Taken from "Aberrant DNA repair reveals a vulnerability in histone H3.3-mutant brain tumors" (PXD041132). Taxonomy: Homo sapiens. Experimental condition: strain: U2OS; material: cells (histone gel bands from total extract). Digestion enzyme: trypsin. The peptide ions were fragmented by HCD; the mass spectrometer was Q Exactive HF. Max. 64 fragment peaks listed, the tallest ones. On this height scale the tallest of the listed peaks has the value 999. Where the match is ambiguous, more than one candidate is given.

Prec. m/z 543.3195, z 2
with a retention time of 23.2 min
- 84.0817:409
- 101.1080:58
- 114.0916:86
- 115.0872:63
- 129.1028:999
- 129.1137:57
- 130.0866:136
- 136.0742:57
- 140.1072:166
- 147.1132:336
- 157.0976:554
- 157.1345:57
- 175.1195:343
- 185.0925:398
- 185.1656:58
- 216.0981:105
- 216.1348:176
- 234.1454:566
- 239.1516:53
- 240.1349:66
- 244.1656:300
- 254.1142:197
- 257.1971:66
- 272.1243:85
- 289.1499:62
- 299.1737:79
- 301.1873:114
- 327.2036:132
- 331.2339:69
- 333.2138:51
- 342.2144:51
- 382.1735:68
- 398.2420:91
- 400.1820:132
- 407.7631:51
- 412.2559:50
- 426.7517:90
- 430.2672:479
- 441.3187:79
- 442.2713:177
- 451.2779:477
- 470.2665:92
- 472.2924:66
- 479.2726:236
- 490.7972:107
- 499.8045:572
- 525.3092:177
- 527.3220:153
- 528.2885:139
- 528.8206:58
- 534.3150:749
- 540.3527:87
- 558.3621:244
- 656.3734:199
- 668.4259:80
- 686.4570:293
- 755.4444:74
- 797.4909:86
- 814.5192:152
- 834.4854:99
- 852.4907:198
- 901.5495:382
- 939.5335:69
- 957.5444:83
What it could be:
  SPSQKKPVSK, 0.99
Formula: C47H84N14O15; Precursor mass error: +0.4 ppm; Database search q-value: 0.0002; Taxon: Homo sapiens; Order taken from the database: none
Ions assigned:
ion	m/z
imm(K-NH3)	84.08
imm(K)	101.11
y_1-H2O+	129.10
y_1-NH3+	130.09
y_1+	147.11
a_2+	157.10
b_2+	185.09
internal SQ	216.10
y_2-H2O+	216.13
y_2+	234.15
b_3-H2O+	254.11
internal KK	257.20
b_3+	272.12
y_3+	333.21
b_4-H2O+	382.17
b_4+	400.18
y_7++	407.76
y_4-H2O+	412.26
b_8++	426.75
y_4+	430.27
y_8-H2O++	442.27
y_8++	451.28
b_9++	470.27
internal SQKK	472.29
y_9-H2O++	490.80
y_9++	499.80
prec-H2O++	534.32
y_5-H2O+	540.35
y_5+	558.36
b_6+	656.37
y_6+	686.46
y_7-NH3+	797.49
y_7+	814.52
b_8-H2O+	834.49
b_8+	852.49
y_8+	901.55
b_9+	939.53